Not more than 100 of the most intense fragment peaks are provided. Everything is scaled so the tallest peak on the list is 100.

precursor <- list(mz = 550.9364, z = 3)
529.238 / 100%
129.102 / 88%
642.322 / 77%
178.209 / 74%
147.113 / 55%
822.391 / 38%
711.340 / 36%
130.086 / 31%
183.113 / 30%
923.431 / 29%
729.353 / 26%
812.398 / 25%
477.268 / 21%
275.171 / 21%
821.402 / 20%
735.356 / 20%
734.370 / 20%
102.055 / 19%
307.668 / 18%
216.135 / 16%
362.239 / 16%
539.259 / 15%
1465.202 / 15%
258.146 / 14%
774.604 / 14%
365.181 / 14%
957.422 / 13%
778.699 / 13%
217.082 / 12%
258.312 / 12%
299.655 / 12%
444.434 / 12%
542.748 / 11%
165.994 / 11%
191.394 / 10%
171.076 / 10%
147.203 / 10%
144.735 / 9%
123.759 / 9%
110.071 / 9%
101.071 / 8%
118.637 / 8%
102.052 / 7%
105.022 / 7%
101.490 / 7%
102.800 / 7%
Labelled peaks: 101.071 [imm(Q)] | 102.055 [imm(E)] | 129.102 [y1-18] | 130.086 [y1-17] | 147.113 [y1] | 362.239 [y3] | 365.181 [b6^2] | 529.238 [b4] | 642.322 [b5] | 711.340 [b6-18] | 729.353 [b6] | 734.370 [y6] | 812.398 [b7-18] | 821.402 [y7]
Best match: N(+0.98)REQLSTSEENSKK
Conf.: good, 95%
Share of listed intensity explained: 51%; Precursor neutral mass: 1649.787 Da

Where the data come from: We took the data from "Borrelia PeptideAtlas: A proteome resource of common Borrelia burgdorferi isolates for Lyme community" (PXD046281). Sample origin: Borreliella burgdorferi. Cultured spirochetes; membrane proteins enriched by surface biotinylation, total proteome fractionated by high pH reversed-phase chromatography; tryptic digests analysed by LC-MS/MS (Q Exactive and other instruments). Conditions of this sample: run type: fraction series; strain: B31-5A4; extract: total proteome, high pH reversed-phase fractionation; fraction: fraction 4.